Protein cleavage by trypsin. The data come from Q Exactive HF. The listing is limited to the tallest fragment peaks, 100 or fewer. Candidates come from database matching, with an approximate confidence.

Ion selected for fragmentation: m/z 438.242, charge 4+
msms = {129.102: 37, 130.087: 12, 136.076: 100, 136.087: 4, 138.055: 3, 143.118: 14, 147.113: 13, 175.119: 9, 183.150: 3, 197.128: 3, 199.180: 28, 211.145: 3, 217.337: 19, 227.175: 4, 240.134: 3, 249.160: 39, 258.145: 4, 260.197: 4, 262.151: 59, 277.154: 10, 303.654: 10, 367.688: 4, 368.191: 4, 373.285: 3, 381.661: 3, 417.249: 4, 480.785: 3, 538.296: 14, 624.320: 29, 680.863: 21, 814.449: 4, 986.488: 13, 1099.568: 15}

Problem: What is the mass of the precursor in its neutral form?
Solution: Evaluating 4 × (m/z − 1.00728) gives 1748.939 Da.

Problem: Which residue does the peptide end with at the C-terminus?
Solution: Arginine (R).

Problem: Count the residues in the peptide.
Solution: Residue count: 15.

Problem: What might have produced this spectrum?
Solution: YLLLGDDRIVSKDSR [confident]

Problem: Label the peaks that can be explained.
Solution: Y immonium at 136.08 | y1 at 175.12 | LL-CO internal at 199.18 | LL internal at 227.18 | a2 at 249.16 | y2 at 262.15 | b2 at 277.15 | y8^2 at 480.79 | y9^2 at 538.30 | y11^2 at 624.32 | y12^2 at 680.86

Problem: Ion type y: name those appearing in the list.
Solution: y1, y2, y8, y9, y11 and y12.

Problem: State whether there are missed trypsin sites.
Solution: Uncut after R8 and K12; total 2.

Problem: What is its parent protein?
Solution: Signal peptidase I (lepB, A0AAX1K2A8), residues 151 to 165.

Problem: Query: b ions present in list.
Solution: b2.